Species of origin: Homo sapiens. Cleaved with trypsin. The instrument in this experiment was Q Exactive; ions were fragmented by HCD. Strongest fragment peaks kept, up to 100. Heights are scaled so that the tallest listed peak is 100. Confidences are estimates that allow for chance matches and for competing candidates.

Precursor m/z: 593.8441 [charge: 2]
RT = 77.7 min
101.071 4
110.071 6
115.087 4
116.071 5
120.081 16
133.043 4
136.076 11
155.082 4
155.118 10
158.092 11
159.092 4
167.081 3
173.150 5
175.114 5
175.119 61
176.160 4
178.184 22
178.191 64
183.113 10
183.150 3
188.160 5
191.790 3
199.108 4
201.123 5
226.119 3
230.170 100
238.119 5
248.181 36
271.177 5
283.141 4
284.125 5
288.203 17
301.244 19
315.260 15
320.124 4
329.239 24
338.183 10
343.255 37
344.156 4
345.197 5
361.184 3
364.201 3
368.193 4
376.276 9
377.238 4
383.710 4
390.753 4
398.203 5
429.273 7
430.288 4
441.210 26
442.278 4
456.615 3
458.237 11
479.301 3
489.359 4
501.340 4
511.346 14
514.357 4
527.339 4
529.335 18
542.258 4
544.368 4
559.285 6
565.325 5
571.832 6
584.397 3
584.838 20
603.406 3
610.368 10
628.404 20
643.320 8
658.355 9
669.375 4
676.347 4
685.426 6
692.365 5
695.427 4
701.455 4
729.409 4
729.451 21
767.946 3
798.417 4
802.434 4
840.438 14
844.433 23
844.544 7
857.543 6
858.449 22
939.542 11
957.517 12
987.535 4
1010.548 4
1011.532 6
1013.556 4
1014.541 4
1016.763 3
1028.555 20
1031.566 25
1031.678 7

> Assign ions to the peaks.
175.119 -> y1+; 361.184 -> y3+; 458.237 -> y4+; 559.285 -> y5+; 658.355 -> y6+; 844.433 -> y7+; 343.255 -> b1+; 529.335 -> b2+; 628.404 -> b3+; 729.451 -> b4+; 158.092 -> y1-NH3+; 344.156 -> y3-NH3+; 441.210 -> y4-NH3+; 542.258 -> y5-NH3+; 315.260 -> a1+; 501.340 -> a2+; 701.455 -> a4+; 584.838 -> precursor-H2O++; 284.125 -> int. PGE; 159.092 -> immonium W; 230.170 -> whole tag

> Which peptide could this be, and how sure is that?
(tmt)-LWVTPGER - almost certain